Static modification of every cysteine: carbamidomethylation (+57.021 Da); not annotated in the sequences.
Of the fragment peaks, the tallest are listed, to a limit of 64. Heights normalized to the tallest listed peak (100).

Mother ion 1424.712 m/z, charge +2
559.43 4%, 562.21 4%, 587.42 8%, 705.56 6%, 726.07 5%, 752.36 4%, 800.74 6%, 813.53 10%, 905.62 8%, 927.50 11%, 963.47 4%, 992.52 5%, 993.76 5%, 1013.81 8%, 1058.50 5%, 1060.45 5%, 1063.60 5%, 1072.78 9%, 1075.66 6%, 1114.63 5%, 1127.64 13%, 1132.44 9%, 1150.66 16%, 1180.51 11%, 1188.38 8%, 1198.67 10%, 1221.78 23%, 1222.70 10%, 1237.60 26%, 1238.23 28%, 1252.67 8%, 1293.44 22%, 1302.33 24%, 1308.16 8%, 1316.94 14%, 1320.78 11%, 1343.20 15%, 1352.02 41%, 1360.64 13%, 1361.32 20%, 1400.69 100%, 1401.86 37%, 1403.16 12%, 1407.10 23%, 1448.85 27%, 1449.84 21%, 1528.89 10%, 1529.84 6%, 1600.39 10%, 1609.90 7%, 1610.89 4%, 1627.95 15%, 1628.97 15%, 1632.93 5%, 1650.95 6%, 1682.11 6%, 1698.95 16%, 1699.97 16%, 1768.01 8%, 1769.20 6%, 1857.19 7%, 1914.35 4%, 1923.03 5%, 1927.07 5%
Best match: SETIRPELSNASDKVASASSLSQDEVK, confident, 99%
Modifications: none; Elemental formula: C117H198N34O48; Monoisotopic mass: 2847.4098 Da; Bond coverage: 16 of 26; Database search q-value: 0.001; Protein match: HTH-type transcriptional regulator MgrA (mgrA, P0C1S0); Taxon: Staphylococcus aureus; Observed mass: 2847.409 Da; Order not shown by the fragments: S1-E2, T3-R5, P6-E7, S9-N10, S12-D13, S20-L21, S22-E25
Ions assigned: 559.43 -> a(5), 587.42 -> b(5), 705.56 -> y(6), 813.53 -> b(7), 905.62 -> y(8), 992.52 -> y(9), 1063.60 -> y(10), 1072.78 -> b(21)²⁺, 1127.64 -> b(10), 1150.66 -> y(11), 1198.67 -> b(11), 1221.78 -> y(12), 1222.70 -> y(12) M+1, 1302.33 -> b(25)²⁺, 1316.94 -> y(25)²⁺, 1320.78 -> y(13), 1352.02 -> b(26)²⁺, 1400.69 -> b(13), 1401.86 -> b(13) M+1, 1448.85 -> y(14), 1449.84 -> y(14) M+1, 1528.89 -> b(14), 1529.84 -> b(14) M+1, 1609.90 -> b(15)-H2O, 1627.95 -> b(15), 1628.97 -> b(15) M+1, 1632.93 -> y(16)-H2O, 1650.95 -> y(16), 1698.95 -> b(16), 1699.97 -> b(16) M+1, 1768.01 -> b(17)-H2O, 1769.20 -> b(17)-H2O M+1, 1857.19 -> b(18), 1923.03 -> y(19), 1927.07 -> b(19)-NH3

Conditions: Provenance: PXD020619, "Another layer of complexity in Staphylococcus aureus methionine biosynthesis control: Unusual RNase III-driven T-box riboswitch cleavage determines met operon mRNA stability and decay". This sample is of Staphylococcus aureus subsp. aureus str. Newman origin. Conditions of this sample: strain: Newman; material: cells; medium: chemically defined medium without methionine; treatment: methionine addition after methionine deprivation; dose: 10 mM methionine. The peptides result from digestion with trypsin. Fragment m/z values are accurate only to about 0.5.